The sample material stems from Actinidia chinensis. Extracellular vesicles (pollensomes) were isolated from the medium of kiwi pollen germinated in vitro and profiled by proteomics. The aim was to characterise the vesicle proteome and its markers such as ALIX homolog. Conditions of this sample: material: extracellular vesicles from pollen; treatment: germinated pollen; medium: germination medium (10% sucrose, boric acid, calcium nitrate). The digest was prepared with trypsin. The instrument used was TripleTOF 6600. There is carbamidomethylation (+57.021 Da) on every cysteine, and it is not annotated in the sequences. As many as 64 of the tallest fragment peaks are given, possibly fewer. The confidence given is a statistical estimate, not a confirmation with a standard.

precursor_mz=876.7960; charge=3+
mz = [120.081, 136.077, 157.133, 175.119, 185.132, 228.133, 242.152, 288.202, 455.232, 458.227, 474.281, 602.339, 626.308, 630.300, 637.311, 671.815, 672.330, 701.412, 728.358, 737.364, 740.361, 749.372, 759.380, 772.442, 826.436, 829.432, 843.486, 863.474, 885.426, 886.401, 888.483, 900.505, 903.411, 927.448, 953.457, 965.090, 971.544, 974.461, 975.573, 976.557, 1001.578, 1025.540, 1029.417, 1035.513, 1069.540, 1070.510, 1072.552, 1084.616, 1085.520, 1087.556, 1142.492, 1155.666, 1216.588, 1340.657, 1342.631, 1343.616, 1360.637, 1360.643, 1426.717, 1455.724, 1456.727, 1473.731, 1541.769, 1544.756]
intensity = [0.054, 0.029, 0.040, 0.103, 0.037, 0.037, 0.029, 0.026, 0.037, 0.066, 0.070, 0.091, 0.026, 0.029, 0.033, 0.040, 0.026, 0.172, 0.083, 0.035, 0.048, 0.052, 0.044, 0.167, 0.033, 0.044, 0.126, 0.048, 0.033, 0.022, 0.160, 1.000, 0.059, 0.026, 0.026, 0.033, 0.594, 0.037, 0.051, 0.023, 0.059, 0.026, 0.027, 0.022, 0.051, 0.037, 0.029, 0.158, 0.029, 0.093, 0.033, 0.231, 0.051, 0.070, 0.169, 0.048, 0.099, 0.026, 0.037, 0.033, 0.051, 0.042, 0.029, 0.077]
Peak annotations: Imm-Y at 136.077, y1 at 175.119, internal VQ at 228.133, internal IAG at 242.152, y2 at 288.202, b5 at 458.227, y3 at 474.281, y4 at 602.339, b7 at 626.308, y5 at 701.412, b8 at 740.361, y6 at 772.442, y7 at 843.486, y17²⁺ at 863.474, b9-H2O at 885.426, b9-NH3 at 886.401, y8 at 900.505, b9 at 903.411, y9 at 971.544, b10 at 974.461, b11-H2O at 1069.540, b11-NH3 at 1070.510, y10 at 1084.616, b11 at 1087.556, y11 at 1155.666, b12 at 1216.588, b14-H2O at 1342.631, b14-NH3 at 1343.616, b14 at 1360.637, b15-H2O at 1455.724, b15-H2O iso1 at 1456.727, b15 at 1473.731, b16 at 1544.756
Interpretation: LGTDAPANYALEGSIAIAGAAVQWLR (0.99)
Formula: C118H186N32O36
Monoisotopic mass: 2627.3708 Da
Precursor mass error: -1.7 ppm
Intensity explained: 75%
Cleavages seen: 19 of 25
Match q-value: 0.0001
Protein's organism: Actinidia chinensis
Measured neutral mass: 2627.366 Da